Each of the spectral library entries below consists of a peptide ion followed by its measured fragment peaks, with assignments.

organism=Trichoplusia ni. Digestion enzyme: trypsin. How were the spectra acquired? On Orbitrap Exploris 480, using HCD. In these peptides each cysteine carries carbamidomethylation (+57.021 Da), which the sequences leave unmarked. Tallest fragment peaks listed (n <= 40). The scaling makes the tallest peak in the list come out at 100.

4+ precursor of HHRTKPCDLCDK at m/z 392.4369
129.102 34 y1-18
130.086 28 y1-17
133.043 22 imm C(cam)
141.066 7
147.113 23 y1
226.119 8
262.140 17 y2
275.125 8 b2
276.065 16
280.122 6
320.837 14
330.688 9 b5(2+)
344.831 20 b8(3+)
350.140 21
365.505 8
365.833 14
371.509 100
373.194 34
382.139 10
382.526 10 b9(3+)
387.167 11
400.249 9
414.761 16
422.170 41 y3
434.759 21
448.214 9
459.231 6 b7(2+)
464.296 8
465.287 8
471.554 8
477.227 28 y11(3+)
498.806 37
507.739 9 b8-18(2+)
516.743 42 b8(2+)
523.311 10 internal-HRTK
535.254 14 y4
559.289 8
573.286 16 b9(2+)
650.285 7 y5
895.424 9
Estimated probability: 99%

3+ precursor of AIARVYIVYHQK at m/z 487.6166
129.102 13 y1-18
136.076 64 imm Y
147.113 12 y1
157.133 100 a2
185.128 15 b2
228.134 12
257.160 22 y2-18
258.145 35 y2-17
260.196 11
266.125 22 internal-HQ
275.171 29 y2
301.129 25 internal-YH
323.705 47
352.201 12
400.198 16 internal-VYH
412.229 41 y3
412.266 16 b4
416.724 15
417.575 10
429.188 15 internal-YHQ
462.282 10
483.339 9 a5
501.780 11
510.292 10
511.334 27 b5
541.796 15
565.809 17
575.293 57 y4
603.360 13
630.350 18 y10-17(2+)
638.861 76 y10(2+)
646.403 24 a6
674.395 69 b6
695.404 20 y11(2+)
702.429 15
759.487 27 a7
787.485 47 b7
865.492 32
886.551 11 b8
1002.552 22
Estimated probability: 99%

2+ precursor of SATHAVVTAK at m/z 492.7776
121.955 17
127.051 16
129.102 100 y1-18
130.086 68 y1-17
131.082 61 a2
140.974 16
147.113 51 y1
152.605 16
159.077 43 b2
176.194 15
190.149 15
207.356 17
212.814 17
218.150 49 y2
270.149 18
319.199 51 y3
355.537 16
363.193 33
363.220 95 y7(2+)
397.184 23 b4
405.237 19
413.742 90 y8(2+)
418.266 20 y4
440.226 19 a5
468.219 40 b5
517.332 34 y5
567.288 41 b6
588.372 86 y6
666.356 32 b7
725.436 38 y7
Estimated probability: 99%

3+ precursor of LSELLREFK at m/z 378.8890
120.081 29 imm F
126.055 15
129.102 45 y1-18
130.086 40 y1-17
147.113 47 y1
154.050 15
171.076 21
173.128 25 a2
189.087 85 internal-SE-28
201.123 7 b2
215.139 16
217.082 80 internal-SE
294.181 38 y2
330.166 13 b3
403.250 32 y6(2+)
458.765 21 y7-18(2+)
467.770 17 y7(2+)
502.282 7 y8-18(2+)
511.287 90 y8(2+)
512.322 7 internal-ELLR
564.313 12
579.324 29 y4
599.351 13
623.347 10
631.393 9
641.359 8
674.398 11 y5-18
675.385 13 y5-17
677.396 20
692.409 66 y5
700.398 23
728.394 32
760.439 7
787.481 11 y6-18
788.467 13 y6-17
805.493 100 y6
847.464 22
875.462 23
893.472 11
934.532 7 y7
Estimated probability: 99%

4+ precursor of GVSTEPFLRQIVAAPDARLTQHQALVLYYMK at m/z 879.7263
120.081 17 imm F
129.102 100 a2
136.076 14 imm Y
147.113 13 y1
157.097 34 b2
171.076 10
175.086 21
244.129 11 b3
278.153 13 y2
300.119 8
306.160 17
327.166 12 b4-18
334.155 12
438.197 9
441.216 15 y3
456.209 7 b5-18
604.279 11 y4
717.364 11 y5
776.442 10
814.138 9
816.431 7 y6
863.465 9
882.151 11
918.003 28 y15(2+)
985.466 9
1000.551 10 y8
1014.895 56 y26(3+)
1016.983 11
1024.040 20 y17(2+)
1057.912 11 y27(3+)
1058.243 24 y27(3+) M+1
1080.850 7
1091.599 10 y28(3+)
1095.081 18 y19(2+)
1115.592 13 b10
1120.604 35 y29(3+)
1120.937 79 y29(3+) M+1
1144.616 12 y20(2+)
1165.053 10
1208.683 7
Estimated probability: 99%